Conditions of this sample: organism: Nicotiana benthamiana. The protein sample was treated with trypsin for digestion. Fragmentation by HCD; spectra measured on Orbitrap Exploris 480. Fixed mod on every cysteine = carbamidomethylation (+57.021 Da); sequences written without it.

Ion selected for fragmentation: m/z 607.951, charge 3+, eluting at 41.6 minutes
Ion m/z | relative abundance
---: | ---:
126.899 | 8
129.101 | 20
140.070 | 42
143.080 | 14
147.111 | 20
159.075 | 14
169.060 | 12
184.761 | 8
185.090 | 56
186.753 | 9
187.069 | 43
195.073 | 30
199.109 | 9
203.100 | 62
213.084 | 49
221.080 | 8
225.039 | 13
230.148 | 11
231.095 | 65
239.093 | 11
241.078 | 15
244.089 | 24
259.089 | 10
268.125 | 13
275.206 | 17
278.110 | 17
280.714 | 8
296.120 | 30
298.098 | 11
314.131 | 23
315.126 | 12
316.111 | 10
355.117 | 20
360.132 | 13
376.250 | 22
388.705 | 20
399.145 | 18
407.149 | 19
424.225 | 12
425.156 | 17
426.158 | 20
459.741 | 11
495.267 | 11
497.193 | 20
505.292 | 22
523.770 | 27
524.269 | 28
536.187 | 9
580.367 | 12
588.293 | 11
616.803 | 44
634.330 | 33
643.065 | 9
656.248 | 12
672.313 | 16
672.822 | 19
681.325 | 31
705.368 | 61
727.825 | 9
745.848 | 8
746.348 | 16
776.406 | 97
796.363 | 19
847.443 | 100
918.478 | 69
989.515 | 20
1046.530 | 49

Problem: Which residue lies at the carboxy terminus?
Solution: K, that is, lysine.

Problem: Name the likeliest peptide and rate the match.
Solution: ETTEEGEGAAAAAEETKK (confident)

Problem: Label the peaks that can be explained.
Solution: 129.101 -> y1-H2O, 143.080 -> internal-AA, 147.111 -> y1, 159.075 -> internal-EG-CO, 169.060 -> internal-EG-H2O, 187.069 -> internal-EG, 203.100 -> a2, 213.084 -> b2-H2O, 230.148 -> internal-TK, 231.095 -> b2, 241.078 -> internal-EE-H2O, 244.089 -> internal-GEG, 259.089 -> internal-EE, 275.206 -> y2, 298.098 -> internal-EEG-H2O, 314.131 -> b3-H2O, 315.126 -> internal-GEGA, 316.111 -> internal-EEG, 376.250 -> y3, 388.705 -> y7++, 424.225 -> y8++, 459.741 -> y9++, 495.267 -> y10++, 505.292 -> y4, 523.770 -> y11++, 524.269 -> y11++ iso1, 588.293 -> y12++, 616.803 -> y13++, 634.330 -> y5, 672.313 -> y14-H2O++, 681.325 -> y14++, 705.368 -> y6, 745.848 -> y15++, 776.406 -> y7, 796.363 -> y16++, 847.443 -> y8, 918.478 -> y9, 989.515 -> y10, 1046.530 -> y11

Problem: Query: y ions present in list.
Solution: y1, y2, y3, y4, y5, y6, y7, y8, y9, y10, y11, y12, y13, y14, y15 and y16.

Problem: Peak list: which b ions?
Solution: b2.

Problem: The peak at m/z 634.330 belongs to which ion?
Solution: The peak at m/z 634.330 is the ion y5, which here means the last 5 residues (EETKK), charge 1+.